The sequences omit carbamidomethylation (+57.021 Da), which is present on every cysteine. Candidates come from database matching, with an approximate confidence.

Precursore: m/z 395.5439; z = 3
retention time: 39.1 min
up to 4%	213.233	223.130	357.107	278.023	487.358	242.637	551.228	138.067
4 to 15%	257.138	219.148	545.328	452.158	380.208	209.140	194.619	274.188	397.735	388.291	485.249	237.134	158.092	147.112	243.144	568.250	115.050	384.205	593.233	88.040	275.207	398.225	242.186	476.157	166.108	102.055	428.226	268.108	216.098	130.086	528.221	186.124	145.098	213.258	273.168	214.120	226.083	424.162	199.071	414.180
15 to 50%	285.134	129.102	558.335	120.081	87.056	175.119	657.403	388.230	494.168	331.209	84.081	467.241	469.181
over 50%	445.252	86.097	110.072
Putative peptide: NEFHVLGGGVR (almost certain)
Theoretical neutral mass: 1183.6098 Da
Precursor mass error: +0.1 ppm
Intensity explained: 67%
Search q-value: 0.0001
Source protein: Actin-interacting protein 1 (DPMN_067176, A0A9D4BL51)
Location: 97-107
Residues whose order the peaks leave open: N1-F3
Explained peaks:
445.252: y5
86.097: L/I immonium
110.072: H immonium
285.134: int(FH)
558.335: y6
120.081: F immonium
87.056: a1
175.119: y1
657.403: y7
388.230: y4
331.209: y3
257.138: int(FH-CO)
209.140: int(HV-CO)
194.619: y4^2
274.188: y2
397.735: y8^2
237.134: int(HV)
158.092: y1-NH3
115.050: int(GG)
384.205: int(FHV)
166.108: y3^2
102.055: E immonium
428.226: y5-NH3
216.098: a2
528.221: b4
214.120: int(GGV)
226.083: b2-H2O
414.180: int(EFH)
223.130: y5^2

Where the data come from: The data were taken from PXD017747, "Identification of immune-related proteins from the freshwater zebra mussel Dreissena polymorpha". Species: Dreissena polymorpha. The protein sample was treated with trypsin for digestion. The mass spectrometer used for acquisition was Q Exactive HF.